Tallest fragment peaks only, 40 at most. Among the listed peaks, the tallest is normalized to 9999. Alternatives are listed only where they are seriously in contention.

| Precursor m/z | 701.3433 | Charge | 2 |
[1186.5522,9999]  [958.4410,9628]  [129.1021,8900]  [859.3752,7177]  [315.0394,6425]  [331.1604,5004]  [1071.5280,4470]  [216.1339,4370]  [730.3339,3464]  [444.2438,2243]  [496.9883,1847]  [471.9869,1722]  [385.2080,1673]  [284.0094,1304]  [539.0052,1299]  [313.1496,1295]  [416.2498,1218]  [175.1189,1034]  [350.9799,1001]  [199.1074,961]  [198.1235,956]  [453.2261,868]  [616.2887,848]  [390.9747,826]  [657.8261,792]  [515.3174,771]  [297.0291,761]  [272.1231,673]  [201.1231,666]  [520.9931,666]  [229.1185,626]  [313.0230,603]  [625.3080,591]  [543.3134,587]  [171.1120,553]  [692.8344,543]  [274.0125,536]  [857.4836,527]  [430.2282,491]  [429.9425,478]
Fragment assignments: 175.1189 [y1], 198.1235 [b2-H2O], 199.1074 [b2-NH3], 201.1231 [internal-DI-CO], 216.1339 [b2], 229.1185 [internal-DI], 313.1496 [b3-H2O], 331.1604 [b3], 416.2498 [a4], 444.2438 [b4], 453.2261 [y3], 515.3174 [a5], 543.3134 [b5], 616.2887 [y4], 657.8261 [y10²⁺], 692.8344 [p-NH3²⁺], 730.3339 [y5], 859.3752 [y6], 958.4410 [y7], 1071.5280 [y8], 1186.5522 [y9]
Call: SKDIVENYFMR
Certainty: 99%
Modified residues: none | Matched intensity: 65% | Bonds covered: 9 of 10 | Organism: Homo sapiens | Precursor neutral mass: 1400.672 Da | Residues whose order the peaks leave open: F9-M10

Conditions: The sample was sourced from Homo sapiens. The spectra were recorded with HCD fragmentation.